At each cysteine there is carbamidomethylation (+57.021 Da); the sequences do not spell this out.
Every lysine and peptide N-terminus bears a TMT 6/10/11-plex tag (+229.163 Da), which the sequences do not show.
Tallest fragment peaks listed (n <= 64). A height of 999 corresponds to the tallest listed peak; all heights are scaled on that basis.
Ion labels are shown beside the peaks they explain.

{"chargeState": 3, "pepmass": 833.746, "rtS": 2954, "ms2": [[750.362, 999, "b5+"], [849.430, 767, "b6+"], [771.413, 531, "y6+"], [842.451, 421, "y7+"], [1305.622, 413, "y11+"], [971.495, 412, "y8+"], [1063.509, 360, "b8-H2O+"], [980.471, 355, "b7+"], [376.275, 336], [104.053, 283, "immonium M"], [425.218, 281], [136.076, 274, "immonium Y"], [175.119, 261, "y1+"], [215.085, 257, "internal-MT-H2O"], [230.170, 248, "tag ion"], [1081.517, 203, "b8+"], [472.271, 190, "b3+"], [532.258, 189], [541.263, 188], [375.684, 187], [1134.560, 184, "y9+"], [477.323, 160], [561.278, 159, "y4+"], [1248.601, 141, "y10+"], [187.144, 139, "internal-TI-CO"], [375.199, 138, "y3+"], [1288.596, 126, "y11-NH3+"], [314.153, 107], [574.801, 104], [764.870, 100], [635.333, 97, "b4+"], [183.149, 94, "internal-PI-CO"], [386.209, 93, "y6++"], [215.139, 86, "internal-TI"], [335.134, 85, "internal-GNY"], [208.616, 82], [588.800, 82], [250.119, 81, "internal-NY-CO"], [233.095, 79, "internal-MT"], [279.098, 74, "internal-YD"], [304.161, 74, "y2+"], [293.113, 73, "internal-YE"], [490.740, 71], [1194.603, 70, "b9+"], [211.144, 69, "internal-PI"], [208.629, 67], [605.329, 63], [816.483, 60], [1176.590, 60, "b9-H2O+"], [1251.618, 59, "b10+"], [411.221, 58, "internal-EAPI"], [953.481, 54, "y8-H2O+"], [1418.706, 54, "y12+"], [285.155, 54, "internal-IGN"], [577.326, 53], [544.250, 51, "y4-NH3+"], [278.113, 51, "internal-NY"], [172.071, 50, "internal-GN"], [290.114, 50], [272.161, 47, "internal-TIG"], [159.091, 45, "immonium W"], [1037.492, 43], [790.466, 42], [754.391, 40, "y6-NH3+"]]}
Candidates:
#1 GGQYDVMTIGNYEAPIWAER (99%)
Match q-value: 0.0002; Measured neutral mass: 2498.216 Da; Order taken from the database: G1-Q3, P15-I16

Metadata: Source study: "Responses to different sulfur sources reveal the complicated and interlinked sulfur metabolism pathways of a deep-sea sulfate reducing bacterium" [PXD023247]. Sampled organism(s): Oceanidesulfovibrio marinus. Sample conditions: run type: fraction series; strain: CS1; material: cells. For digestion, trypsin was used. Spectra were acquired by HCD fragmentation; the instrument was Q Exactive Plus.